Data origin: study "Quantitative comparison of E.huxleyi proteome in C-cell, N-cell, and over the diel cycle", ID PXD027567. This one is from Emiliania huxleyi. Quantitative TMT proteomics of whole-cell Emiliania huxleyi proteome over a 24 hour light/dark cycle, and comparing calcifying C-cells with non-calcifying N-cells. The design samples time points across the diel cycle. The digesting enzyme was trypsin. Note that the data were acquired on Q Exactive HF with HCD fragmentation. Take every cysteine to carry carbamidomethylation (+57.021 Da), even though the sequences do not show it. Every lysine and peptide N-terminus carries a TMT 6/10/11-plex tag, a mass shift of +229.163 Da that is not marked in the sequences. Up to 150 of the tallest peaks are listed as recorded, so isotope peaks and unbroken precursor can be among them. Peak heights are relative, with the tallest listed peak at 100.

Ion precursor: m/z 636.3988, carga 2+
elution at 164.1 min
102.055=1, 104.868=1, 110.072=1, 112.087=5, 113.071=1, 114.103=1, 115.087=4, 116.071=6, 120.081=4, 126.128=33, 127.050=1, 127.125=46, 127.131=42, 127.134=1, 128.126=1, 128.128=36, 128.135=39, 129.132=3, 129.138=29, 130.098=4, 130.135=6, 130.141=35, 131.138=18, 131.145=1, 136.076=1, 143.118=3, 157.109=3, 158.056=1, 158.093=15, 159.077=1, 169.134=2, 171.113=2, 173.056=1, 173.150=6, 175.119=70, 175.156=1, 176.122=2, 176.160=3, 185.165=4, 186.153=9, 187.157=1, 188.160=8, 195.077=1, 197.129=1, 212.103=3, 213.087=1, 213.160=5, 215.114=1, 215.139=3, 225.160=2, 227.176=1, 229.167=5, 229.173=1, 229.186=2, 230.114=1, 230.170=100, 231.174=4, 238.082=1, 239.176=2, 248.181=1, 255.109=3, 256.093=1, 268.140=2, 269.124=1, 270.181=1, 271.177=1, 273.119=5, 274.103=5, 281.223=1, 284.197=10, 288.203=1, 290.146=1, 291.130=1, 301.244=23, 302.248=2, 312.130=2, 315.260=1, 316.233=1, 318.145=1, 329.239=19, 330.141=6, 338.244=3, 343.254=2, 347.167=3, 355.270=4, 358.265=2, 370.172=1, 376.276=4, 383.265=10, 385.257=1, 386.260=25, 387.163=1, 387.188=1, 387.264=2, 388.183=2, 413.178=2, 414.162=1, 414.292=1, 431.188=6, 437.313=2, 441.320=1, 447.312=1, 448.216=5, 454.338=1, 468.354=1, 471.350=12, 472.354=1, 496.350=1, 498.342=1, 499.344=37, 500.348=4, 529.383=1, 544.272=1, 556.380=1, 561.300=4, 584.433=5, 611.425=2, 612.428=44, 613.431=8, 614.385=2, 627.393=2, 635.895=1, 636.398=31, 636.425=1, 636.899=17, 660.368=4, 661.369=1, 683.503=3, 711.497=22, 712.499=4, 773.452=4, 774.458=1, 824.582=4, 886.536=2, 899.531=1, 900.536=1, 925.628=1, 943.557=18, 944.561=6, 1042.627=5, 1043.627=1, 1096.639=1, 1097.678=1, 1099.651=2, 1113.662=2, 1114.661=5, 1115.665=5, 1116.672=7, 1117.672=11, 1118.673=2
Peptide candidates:
* VGLLVITGDR | 0.99
Modified residues: only the fixed ones | Calculated monoisotopic mass: 1270.7812 Da | Precursor error: +1.5 ppm | Share of listed intensity explained: 84% | Bonds covered: 9 of 9 | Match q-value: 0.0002 | Protein match: F-ATPase gamma subunit (ATPase, R1DKU4) | Residues: 115-124 | Taxon: Emiliania huxleyi
Peak assignments:
mz,ion
112.087,R-NH3 immonium
126.128,reporter
127.125,reporter
127.131,reporter
127.134,reporter
128.126,reporter
128.128,reporter
128.135,reporter
129.132,reporter
129.138,reporter
130.135,reporter
130.141,reporter
131.138,reporter
131.145,reporter
143.118,internal GL-CO
157.109,y1-H2O
158.093,y1-NH3
159.077,internal TG
171.113,internal GL
173.056,internal GD
175.119,y1
176.122,y1 isotope
185.165,internal LV-CO
197.129,internal IT-H2O
213.160,internal LV
215.139,internal IT
227.176,internal LL
230.170,whole tag
231.174,whole tag isotope
256.093,internal TGD-H2O
273.119,y2-NH3
274.103,internal TGD
284.197,internal GLL
290.146,y2
301.244,a1
302.248,a1 isotope
329.239,b1
330.141,y3-NH3
347.167,y3
358.265,a2
383.265,internal GLLV
386.260,b2
387.188,internal ITGD
387.264,b2 isotope
431.188,y4-NH3
448.216,y4
471.350,a3
472.354,a3 isotope
499.344,b3
500.348,b3 isotope
544.272,y5-NH3
561.300,y5
584.433,a4
612.428,b4
613.431,b4 isotope
627.393,p-H2O++
636.398,p++
636.899,p++ isotope
660.368,y6
661.369,y6 isotope
683.503,a5
711.497,b5
712.499,b5 isotope
773.452,y7
774.458,y7 isotope
824.582,b6
886.536,y8
925.628,b7
943.557,y9
944.561,y9 isotope
1097.678,b9